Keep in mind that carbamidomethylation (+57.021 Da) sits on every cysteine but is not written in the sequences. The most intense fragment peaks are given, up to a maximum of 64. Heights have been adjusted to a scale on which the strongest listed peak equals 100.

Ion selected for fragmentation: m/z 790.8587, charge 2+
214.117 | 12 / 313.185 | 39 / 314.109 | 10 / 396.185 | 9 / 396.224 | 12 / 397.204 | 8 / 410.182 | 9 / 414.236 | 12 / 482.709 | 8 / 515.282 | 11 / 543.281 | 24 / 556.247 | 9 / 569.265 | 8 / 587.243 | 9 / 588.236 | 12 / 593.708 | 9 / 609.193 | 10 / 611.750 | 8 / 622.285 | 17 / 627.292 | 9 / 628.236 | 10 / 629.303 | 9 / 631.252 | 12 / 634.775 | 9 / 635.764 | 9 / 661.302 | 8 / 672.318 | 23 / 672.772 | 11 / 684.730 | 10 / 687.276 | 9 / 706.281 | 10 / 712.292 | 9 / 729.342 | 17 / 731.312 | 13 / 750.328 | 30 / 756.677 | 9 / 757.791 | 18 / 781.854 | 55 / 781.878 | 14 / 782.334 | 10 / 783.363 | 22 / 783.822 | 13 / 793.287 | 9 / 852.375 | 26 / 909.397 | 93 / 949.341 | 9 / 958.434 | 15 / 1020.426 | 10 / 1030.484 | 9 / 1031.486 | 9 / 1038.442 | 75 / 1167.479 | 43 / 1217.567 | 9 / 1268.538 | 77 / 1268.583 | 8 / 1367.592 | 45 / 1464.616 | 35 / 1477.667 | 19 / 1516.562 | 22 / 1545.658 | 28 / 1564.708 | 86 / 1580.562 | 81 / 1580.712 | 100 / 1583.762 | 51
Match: VNVTEEGTENTMEK - 0.99
PTMs: none; Error: -0.5 ppm; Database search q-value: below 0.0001; Precursor neutral mass: 1579.703 Da
Explained peaks: 1580.712 is p, 909.397 is y8, 1268.538 is y11, 1038.442 is y9, 781.854 is p-H2O++, 1367.592 is y12, 1167.479 is y10, 313.185 is b3, 1464.616 is y13-NH3, 852.375 is y7, 543.281 is b5, 672.318 is b6, 729.342 is b7, 622.285 is y5, 214.117 is b2, 396.224 is b4-H2O, 414.236 is b4, 515.282 is a5, 782.334 is p-NH3++, 1020.426 is y9-H2O, 634.775 is y11++, 397.204 is b4-NH3

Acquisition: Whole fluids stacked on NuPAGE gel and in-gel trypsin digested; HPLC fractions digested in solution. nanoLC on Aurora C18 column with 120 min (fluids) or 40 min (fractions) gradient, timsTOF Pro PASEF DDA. Enzyme used for proteolysis: trypsin. Spectrometer: timsTOF Pro.